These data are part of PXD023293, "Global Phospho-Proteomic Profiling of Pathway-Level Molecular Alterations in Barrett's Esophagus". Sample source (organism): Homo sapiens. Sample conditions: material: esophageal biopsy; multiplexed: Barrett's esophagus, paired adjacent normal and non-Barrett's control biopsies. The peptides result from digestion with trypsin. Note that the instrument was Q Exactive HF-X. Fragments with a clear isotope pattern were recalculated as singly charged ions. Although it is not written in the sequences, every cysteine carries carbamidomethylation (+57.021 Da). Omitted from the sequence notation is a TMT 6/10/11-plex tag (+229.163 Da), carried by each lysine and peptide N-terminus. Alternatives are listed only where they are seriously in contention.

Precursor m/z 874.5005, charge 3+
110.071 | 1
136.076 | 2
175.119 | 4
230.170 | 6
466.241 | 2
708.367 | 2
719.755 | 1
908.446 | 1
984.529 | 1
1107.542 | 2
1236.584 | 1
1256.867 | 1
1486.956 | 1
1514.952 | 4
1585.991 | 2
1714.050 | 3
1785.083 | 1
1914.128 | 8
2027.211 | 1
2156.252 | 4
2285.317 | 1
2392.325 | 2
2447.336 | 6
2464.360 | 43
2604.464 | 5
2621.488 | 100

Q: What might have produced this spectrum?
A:
#1 LKQAKEEAQAEIEQYR	99%

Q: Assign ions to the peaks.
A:
Imm-Y: 136.08
y1+: 175.12
intact tag: 230.17
y3+: 466.24
y5+: 708.37
y7+: 908.45
y9+: 1107.54
y10+: 1236.58
b5+: 1256.87
a7+: 1486.96
b7+: 1514.95
b8+: 1585.99
b9+: 1714.05
b10+: 1785.08
b11+: 1914.13
b12+: 2027.21
b13+: 2156.25
precursor+: 2621.49

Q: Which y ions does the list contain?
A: y1, y3, y5, y7, y9 and y10.

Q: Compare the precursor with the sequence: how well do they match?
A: Compared with the calculated m/z (874.5004), the error amounts to +0.1 ppm.